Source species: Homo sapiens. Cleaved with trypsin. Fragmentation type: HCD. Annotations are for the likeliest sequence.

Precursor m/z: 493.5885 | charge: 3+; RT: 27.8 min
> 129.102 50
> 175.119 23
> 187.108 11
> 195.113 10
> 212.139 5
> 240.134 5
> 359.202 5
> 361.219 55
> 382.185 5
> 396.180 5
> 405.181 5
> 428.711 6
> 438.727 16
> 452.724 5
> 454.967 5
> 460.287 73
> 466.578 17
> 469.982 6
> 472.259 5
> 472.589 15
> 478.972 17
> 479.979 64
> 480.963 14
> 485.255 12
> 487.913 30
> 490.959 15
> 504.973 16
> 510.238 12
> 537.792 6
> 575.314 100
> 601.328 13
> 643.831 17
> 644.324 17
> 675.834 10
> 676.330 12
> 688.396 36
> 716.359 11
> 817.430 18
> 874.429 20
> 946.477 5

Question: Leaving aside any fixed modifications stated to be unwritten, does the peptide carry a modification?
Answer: Yes (oxidation on M2).

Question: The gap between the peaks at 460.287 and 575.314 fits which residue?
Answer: They sit 115.027 apart, and that matches aspartate (D) (residue mass 115.027).

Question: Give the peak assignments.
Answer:
- 175.119: y1
- 187.108: int. VS
- 212.139: b2-CH4SO
- 361.219: y3
- 396.180: b6++
- 405.181: b3
- 452.724: b7++
- 460.287: y4
- 487.913: precursor-NH3+++
- 510.238: b8++
- 537.792: y9++
- 575.314: y5
- 643.831: y11-CH4SO++
- 675.834: y11++
- 676.330: y11++ M+1
- 688.396: y6
- 946.477: y8

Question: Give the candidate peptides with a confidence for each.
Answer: KM[+15.9949]EKEELDVSVR
How sure: very high, 99%